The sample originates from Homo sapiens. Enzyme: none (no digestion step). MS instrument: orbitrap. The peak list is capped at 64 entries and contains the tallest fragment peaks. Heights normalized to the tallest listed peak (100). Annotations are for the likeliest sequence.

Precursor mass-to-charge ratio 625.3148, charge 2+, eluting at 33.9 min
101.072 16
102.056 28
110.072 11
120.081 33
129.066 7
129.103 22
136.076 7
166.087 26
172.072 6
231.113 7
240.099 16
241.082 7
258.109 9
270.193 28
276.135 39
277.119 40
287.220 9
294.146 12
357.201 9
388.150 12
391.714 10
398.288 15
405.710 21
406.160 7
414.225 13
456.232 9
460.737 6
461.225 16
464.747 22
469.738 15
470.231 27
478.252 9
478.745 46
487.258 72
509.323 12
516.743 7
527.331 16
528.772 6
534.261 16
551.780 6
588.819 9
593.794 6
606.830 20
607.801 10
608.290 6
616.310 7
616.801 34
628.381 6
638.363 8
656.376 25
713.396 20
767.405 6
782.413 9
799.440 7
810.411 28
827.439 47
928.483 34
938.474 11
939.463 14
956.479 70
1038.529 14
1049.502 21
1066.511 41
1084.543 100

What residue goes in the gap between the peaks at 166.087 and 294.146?
Difference 128.059, in line with glutamine (Q) (residue mass 128.059).

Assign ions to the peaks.
y1 = 166.087, y2 = 294.146, b2 = 270.193, b3 = 398.288, b4 = 527.331, b5 = 656.376, b6 = 713.396, b6++ = 357.201, b7 = 827.439, b7++ = 414.225, b8 = 956.479, b8++ = 478.745, b9 = 1084.543, y2-H2O = 276.135, y2-NH3 = 277.119, y3-NH3 = 406.160, b4-H2O = 509.323, b5-H2O = 638.363, b7-NH3 = 810.411, b7-NH3++ = 405.710, b8-H2O = 938.474, b8-NH3 = 939.463, b8-H2O++ = 469.738, b8-NH3++ = 470.231, b9-NH3++ = 534.261, a5 = 628.381, a7 = 799.440, a8 = 928.483, precursor-H2O++ = 616.310, precursor-NH3++ = 616.801, internal GN = 172.072, internal EQ-H2O = 240.099, internal EQ = 258.109, immonium Q = 101.072, immonium E = 102.056, immonium F = 120.081

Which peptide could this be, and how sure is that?
RLKEEGNEQF [0.99]

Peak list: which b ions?
b2, b3, b4, b5, b6, b7, b8 and b9.

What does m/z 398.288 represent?
Ion b3 is the peak at m/z 398.288: the first 3 residues (RLK), charge 1+.